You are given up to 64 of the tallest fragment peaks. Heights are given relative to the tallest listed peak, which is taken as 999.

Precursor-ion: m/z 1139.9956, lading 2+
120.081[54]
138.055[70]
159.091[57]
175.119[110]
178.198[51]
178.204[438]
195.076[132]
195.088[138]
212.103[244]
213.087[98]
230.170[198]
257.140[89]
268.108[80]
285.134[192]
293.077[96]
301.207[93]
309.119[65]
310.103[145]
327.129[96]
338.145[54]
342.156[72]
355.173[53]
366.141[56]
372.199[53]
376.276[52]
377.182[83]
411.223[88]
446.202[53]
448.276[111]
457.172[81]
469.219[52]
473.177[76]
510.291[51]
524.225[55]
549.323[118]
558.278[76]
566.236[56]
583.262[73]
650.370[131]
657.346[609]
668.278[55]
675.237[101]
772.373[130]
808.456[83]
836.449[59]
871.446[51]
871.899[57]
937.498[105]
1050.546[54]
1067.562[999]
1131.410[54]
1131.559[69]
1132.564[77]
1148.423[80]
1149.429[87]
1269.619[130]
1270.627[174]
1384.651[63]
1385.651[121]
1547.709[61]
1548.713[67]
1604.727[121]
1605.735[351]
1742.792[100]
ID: NPDFHGYDSDPVVDVWNM[Oxidation]R
Match probability: 65%
Next best: other - 35%
Peaks accounted for:
y9-CH4SO: 1067.562
y5-CH4SO: 657.346
b2: 212.103
y11-CH4SO isotope: 1270.627
b3-NH3: 310.103
b2-NH3: 195.076
y6-CH4SO: 772.373
y11-CH4SO: 1269.619
y14-CH4SO: 1604.727
y1: 175.119
b3: 327.129
b10 isotope: 1149.429
b4-NH3: 457.172
b10: 1148.423
y9 isotope: 1132.564
y4-CH4SO: 558.278
y9: 1131.559
y13-CH4SO isotope: 1548.713
b3-H2O: 309.119
y12-CH4SO: 1384.651
y13-CH4SO: 1547.709
imm W: 159.091
b6: 668.278
imm F: 120.081
b10-NH3: 1131.410
y3-CH4SO: 372.199
y7-CH4SO: 871.446

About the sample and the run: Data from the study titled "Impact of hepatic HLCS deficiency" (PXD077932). This one is from Mus musculus. The sample: run type: fraction series; material: liver; genotype: Hlcs floxed; time: 24 h fasted; tmt mix: eGFP-injected control and iCre-injected Hlcs liver knockout; fraction: 7. Protein cleavage by trypsin. Which instrument and fragmentation? Orbitrap Fusion Lumos and HCD.